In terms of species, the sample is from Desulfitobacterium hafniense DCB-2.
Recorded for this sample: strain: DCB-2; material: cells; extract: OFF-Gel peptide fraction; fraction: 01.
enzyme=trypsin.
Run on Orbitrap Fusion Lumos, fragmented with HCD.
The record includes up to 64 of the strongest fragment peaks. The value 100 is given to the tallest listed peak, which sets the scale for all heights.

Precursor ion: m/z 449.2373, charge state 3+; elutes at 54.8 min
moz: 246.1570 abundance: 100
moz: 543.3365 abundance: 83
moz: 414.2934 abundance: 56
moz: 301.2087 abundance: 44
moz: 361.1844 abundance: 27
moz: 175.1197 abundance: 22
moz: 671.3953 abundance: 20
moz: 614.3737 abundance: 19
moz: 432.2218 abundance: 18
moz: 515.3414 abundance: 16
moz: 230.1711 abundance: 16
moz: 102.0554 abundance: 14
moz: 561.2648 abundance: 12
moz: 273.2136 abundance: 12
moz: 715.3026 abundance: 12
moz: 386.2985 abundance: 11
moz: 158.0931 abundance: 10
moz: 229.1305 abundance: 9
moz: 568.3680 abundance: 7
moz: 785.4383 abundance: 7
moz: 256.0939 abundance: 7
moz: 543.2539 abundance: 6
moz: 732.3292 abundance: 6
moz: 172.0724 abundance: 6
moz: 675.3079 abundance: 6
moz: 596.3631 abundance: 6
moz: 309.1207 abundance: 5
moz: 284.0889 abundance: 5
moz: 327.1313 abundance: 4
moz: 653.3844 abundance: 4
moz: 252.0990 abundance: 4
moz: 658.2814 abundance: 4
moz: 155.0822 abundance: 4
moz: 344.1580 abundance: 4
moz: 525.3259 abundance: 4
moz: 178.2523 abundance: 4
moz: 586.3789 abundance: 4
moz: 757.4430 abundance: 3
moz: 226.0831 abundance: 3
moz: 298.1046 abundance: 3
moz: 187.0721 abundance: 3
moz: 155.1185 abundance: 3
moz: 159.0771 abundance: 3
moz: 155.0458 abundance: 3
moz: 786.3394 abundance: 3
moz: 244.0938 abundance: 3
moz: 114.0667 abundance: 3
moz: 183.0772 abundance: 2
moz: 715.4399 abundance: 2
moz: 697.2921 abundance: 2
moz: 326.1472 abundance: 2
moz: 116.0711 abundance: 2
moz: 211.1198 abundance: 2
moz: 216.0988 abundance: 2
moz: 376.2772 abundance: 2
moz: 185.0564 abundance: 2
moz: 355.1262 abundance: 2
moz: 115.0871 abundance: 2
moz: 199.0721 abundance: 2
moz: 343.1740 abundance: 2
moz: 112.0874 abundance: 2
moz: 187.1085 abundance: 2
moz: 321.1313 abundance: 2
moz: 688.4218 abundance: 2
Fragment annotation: 175.1197 is y1 +R | 246.1570 is y2 +A | 361.1844 is y3 +D | 432.2218 is y4 +A | 561.2648 is y5 +E | 675.3079 is y6 +N | 732.3292 is y7 +G | 301.2087 is b1 +(+229.16)-A | 414.2934 is b2 +L | 543.3365 is b3 +E | 614.3737 is b4 +A | 671.3953 is b5 +G | 785.4383 is b6 +N | 158.0931 is y1-17 | 229.1305 is y2-17 | 343.1740 is y3-18 | 344.1580 is y3-17 | 543.2539 is y5-18 | 658.2814 is y6-17 | 715.3026 is y7-17 | 786.3394 is y8-17 | 525.3259 is b3-18 | 596.3631 is b4-18 | 653.3844 is b5-18 | 273.2136 is a1 | 386.2985 is a2 | 515.3414 is a3 | 586.3789 is a4 | 757.4430 is a6 | 159.0771 is int. AD-28 | 172.0724 is int. GN | 187.0721 is int. AD | 216.0988 is int. NE-28 | 226.0831 is int. NE-18 | 244.0938 is int. NE | 102.0554 is imm E | 112.0874 is imm R-17 | 230.1711 is whole tag
Best hit: (+229.16)-ALEAGNEADAR 99%
Bond coverage: 10 of 10
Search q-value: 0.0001
Species: Desulfitobacterium hafniense